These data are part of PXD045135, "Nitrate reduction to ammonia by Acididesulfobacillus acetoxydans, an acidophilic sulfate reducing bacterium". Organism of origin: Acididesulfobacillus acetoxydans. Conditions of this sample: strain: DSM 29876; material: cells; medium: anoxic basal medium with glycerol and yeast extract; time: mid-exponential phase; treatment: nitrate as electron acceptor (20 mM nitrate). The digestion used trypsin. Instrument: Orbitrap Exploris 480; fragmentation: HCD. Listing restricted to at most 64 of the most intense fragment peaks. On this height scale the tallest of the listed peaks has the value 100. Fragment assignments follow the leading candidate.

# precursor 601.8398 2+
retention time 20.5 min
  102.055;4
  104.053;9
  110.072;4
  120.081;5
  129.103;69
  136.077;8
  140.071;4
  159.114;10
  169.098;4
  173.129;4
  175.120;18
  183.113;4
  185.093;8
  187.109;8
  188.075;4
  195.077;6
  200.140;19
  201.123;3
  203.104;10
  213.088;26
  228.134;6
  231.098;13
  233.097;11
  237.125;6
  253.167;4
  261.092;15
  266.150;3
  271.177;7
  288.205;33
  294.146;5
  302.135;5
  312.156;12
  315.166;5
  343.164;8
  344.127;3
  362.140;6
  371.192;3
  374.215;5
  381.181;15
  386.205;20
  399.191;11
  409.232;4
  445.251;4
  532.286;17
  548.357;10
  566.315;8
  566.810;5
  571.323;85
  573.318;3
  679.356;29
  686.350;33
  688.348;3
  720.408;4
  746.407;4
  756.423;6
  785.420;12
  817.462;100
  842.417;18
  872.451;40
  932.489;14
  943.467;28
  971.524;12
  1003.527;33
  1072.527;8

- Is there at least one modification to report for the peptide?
  The answer is no.

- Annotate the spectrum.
  y1 +R	175.120
y4 +IIF	548.357
y6 +GD	720.408
y7 +P	817.462
y7^2+	409.232
y8 +D	932.489
y9 +A	1003.527
y10^2+ +K	566.315
b2 +AK	200.140
b3 +A	271.177
b4 +D	386.205
b2-NH3	183.113
b3-H2O	253.167
int. KAD	315.166
immonium F	120.081

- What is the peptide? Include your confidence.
  1. AKADPGDIIFR [90%]
Another precursor seems to contribute: ETVSVDPADLR (2+), giving b2 231.098, y2 288.205, y5 571.323, y6 686.350, y7 785.420, y8 872.451, y9 971.524